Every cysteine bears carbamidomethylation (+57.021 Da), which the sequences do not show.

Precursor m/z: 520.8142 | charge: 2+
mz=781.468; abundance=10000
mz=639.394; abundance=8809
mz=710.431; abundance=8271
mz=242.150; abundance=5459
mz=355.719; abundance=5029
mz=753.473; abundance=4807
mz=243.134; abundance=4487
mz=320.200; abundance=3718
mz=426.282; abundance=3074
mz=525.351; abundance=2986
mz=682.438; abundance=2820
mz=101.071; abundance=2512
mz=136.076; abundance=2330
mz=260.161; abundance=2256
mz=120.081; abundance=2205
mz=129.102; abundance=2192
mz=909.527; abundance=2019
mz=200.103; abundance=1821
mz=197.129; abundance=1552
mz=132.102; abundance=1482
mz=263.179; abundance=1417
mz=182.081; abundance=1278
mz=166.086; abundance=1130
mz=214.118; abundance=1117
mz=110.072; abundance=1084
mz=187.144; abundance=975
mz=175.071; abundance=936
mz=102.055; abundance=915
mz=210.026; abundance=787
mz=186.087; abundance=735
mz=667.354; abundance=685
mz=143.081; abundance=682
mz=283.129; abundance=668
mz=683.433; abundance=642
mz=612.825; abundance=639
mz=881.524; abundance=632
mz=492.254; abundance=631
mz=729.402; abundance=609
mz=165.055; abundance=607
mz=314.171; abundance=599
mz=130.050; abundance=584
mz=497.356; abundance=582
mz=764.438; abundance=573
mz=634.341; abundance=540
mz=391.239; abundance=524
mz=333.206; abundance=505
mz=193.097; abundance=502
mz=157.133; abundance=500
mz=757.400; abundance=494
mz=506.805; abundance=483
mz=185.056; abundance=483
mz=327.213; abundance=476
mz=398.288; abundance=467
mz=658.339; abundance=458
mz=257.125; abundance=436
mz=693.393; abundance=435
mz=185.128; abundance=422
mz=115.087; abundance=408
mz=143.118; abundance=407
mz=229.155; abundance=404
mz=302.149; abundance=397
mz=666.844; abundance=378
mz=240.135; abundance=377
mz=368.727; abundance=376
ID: RAVVVNAAQL (prob. 0.99)
Mods: none
Molecular formula: C45H81N15O13
Precursor mass error: +0.0 ppm
Intensity explained: 73%
Backbone bonds with an ion: 7 of 9
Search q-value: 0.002
Termini: one end was not made by the enzyme
Peak annotations: 101.071 immonium Q, 115.087 int(AA-CO), 132.102 y(1)+, 143.081 int(AA), 186.087 int(NA), 200.103 int(AQ), 214.118 int(VN), 242.150 y(2)-H2O+, 243.134 y(2)-NH3+, 257.125 int(NAA), 260.161 y(2)+, 263.179 b(5)++, 314.171 y(3)-NH3+, 320.200 b(6)++, 327.213 b(3)+, 355.719 b(7)++, 391.239 b(8)++, 398.288 a(4)+, 426.282 b(4)+, 497.356 a(5)+, 525.351 b(5)+, 639.394 b(6)+, 682.438 a(7)+, 710.431 b(7)+, 753.473 a(8)+, 764.438 b(8)-NH3+, 781.468 b(8)+, 909.527 b(9)+

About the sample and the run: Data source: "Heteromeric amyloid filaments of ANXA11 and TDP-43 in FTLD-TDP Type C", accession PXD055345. The biological material was derived from Homo sapiens. Conditions of this sample: material: prefrontal cortex, sarkosyl-insoluble filament extract; clinical group: FTLD-TDP type C; extract: sarkosyl-insoluble, chymotrypsin digest; fraction: 3. The peptides result from digestion with chymotrypsin. Spectra were acquired by HCD fragmentation; the instrument was Q Exactive Plus.